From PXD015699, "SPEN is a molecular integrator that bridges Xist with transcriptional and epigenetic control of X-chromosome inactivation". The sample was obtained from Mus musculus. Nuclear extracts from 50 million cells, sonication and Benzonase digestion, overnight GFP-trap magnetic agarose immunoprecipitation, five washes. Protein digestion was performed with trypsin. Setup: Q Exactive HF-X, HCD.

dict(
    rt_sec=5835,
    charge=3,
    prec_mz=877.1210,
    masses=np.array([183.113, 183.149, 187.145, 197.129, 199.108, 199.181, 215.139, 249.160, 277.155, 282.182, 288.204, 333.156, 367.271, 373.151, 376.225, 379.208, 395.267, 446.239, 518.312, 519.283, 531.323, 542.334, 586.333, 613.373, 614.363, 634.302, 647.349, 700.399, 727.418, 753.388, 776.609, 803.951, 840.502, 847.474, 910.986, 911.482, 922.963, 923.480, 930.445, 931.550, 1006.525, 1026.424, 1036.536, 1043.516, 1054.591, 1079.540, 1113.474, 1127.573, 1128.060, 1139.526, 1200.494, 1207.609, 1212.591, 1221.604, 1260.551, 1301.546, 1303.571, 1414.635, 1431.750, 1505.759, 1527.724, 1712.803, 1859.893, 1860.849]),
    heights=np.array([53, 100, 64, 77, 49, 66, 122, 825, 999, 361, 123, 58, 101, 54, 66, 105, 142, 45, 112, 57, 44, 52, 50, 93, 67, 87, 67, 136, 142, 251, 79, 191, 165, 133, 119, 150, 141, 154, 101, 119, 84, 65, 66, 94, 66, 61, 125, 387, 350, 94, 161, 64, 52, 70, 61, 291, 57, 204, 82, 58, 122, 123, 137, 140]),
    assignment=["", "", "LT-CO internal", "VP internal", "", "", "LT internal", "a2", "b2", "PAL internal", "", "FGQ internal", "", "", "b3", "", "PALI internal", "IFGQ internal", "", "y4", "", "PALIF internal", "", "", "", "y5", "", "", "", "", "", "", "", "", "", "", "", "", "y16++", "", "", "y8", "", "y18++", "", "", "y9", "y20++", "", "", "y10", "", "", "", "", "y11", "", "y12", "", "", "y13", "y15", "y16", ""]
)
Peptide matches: {"IYVPALIFGQLLTSSNYDDDEKK": 0.99}
Formula: C120H185N27O39
Monoisotopic mass: 2628.3323 Da
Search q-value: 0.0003
From protein: DNA topoisomerase 2-alpha (Top2a, Q01320)
Observed mass: 2628.341 Da